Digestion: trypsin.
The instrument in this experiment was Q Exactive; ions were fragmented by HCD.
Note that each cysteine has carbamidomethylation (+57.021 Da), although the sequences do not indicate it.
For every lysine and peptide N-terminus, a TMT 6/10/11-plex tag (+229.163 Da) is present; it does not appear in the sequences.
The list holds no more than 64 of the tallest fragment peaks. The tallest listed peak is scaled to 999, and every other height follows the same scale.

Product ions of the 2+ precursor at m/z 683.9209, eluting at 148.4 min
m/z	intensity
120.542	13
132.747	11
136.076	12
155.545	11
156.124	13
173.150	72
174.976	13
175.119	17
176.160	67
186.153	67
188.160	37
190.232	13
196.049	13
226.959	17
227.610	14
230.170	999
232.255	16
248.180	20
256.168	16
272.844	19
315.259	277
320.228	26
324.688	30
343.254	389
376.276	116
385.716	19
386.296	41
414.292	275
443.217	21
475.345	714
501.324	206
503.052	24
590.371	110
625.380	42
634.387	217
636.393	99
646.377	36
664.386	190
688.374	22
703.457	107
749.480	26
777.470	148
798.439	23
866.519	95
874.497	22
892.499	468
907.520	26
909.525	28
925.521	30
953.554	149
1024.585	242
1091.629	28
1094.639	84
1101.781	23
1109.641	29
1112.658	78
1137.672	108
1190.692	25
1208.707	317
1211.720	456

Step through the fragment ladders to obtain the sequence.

The uncharged mass of the precursor at m/z 683.9209 (2+) is 1365.827 Da.

Reading the y ions from the C-terminus, with water plus a proton (19.018) as the start:
y2 475.345: +456.327 = tentatively K(+229.16) + V, order unknown
y3 590.371: +115.026 = D
y4 703.457: +113.086 = L/I
y5 866.519: +163.062 = Y
y6 953.554: +87.035 = S
y7 1024.585: +71.031 = A
Last y ion to MH+: 342.25 = L/I with the terminal +229.16

b series read N-terminus first; origin at a proton (1.007):
b1 343.254: +342.247 = L/I with the terminal +229.16
b2 414.292: +71.038 = A
b3 501.324: +87.032 = S
b4 664.386: +163.062 = Y
b5 777.470: +113.084 = L/I
b6 892.499: +115.029 = D
Last b -> MH+ - H2O (whole peptide): 456.32 = tentatively K(+229.16) + V, order unknown

Putting the steps together: LASYLD<gap 456.327>. This is not a full sequence. Any L could be I.

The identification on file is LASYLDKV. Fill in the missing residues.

Gap 456.327 -> K(+229.16)V (456.326)
Whole peptide: calculated 1365.827 Da, measured 1365.827.

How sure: almost certain, 99%
Assigned peaks:
475.345,y2+
590.371,y3+
703.457,y4+
866.519,y5+
953.554,y6+
1024.585,y7+
343.254,b1+
414.292,b2+
501.324,b3+
664.386,b4+
777.470,b5+
892.499,b6+
625.380,b7++
646.377,b4-H2O+
315.259,a1+
386.296,a2+
636.393,a4+
749.480,a5+
136.076,immonium Y
230.170,whole tag